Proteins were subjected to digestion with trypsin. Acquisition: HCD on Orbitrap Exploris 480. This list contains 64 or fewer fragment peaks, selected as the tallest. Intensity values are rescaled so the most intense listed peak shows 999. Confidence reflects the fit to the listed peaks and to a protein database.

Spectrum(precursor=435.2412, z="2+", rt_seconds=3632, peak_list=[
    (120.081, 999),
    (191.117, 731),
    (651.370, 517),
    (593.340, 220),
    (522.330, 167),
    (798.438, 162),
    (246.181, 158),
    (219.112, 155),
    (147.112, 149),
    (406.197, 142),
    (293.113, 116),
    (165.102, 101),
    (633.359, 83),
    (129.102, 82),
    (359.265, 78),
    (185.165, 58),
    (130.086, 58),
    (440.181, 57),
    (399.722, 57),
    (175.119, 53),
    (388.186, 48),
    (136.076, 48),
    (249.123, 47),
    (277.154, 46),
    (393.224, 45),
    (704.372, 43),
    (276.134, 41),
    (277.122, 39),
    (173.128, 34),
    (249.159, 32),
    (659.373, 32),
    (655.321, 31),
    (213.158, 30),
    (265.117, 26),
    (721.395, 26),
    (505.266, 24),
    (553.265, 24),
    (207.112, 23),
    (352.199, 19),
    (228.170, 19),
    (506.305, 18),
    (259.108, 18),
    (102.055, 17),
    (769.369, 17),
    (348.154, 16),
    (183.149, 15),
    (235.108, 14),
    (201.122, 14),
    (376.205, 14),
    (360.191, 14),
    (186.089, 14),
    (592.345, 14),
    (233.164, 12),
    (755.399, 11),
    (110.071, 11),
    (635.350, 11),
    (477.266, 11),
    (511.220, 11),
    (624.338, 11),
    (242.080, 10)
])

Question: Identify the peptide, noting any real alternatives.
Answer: AFEYLVK
How sure: almost certain

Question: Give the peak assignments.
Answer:
immonium E: 102.06
immonium F: 120.08
y1-H2O: 129.10
y1-NH3: 130.09
immonium Y: 136.08
y1: 147.11
int(LV-CO): 185.17
a2: 191.12
int(LV): 213.16
b2: 219.11
y2-H2O: 228.17
y2: 246.18
int(YL-CO): 249.16
int(EY-CO): 265.12
int(YL): 277.15
int(EY): 293.11
b3: 348.15
y3: 359.27
int(EYL-H2O): 388.19
y6++: 399.72
int(EYL): 406.20
int(FEY): 440.18
int(EYLV): 505.27
b4: 511.22
y4: 522.33
int(FEYL): 553.27
y5-H2O: 633.36
y5: 651.37
y6: 798.44
Looks chimeric with: FQSIFAR (2+, m/z 434.74): y1 175.12, b2 276.13, y3 393.22, y4 506.31, y5 593.34, y6 721.40